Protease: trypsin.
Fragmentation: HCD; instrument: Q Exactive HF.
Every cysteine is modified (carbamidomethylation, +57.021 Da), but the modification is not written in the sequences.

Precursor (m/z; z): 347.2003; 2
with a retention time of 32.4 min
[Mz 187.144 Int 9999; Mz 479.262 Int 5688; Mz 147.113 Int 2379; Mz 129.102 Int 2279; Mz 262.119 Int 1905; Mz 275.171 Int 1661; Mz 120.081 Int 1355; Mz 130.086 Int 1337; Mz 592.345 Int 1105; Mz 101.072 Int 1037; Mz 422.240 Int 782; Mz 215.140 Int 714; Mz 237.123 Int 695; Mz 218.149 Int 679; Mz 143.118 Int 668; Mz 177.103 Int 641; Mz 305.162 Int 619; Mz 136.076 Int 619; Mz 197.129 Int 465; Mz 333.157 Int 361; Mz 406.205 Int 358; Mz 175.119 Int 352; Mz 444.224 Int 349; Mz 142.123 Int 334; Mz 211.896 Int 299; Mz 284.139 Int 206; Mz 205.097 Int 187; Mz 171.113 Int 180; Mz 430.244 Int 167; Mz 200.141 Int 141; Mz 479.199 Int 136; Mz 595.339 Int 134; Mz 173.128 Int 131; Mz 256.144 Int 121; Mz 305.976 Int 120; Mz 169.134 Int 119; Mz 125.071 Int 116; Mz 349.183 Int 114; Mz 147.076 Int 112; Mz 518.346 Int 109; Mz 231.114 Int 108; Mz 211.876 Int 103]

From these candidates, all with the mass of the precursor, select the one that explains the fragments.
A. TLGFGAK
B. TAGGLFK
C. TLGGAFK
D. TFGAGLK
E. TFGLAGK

Candidate A, TLGFGAK. For the b and y ions, the match counts are 7 for A, 2 for B, 5 for C, 2 for D and 3 for E.

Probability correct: 99%
Identified fragments: 120.08 = imm F, 129.10 = y1-H2O+, 130.09 = y1-NH3+, 143.12 = int(LG-CO), 147.11 = y1+, 171.11 = int(LG), 177.10 = int(GF-CO), 187.14 = a2+, 197.13 = b2-H2O+, 200.14 = y2-H2O+, 205.10 = int(GF), 215.14 = b2+, 218.15 = y2+, 262.12 = int(GFG), 275.17 = y3+, 333.16 = int(GFGA), 422.24 = y4+, 479.26 = y5+, 592.35 = y6+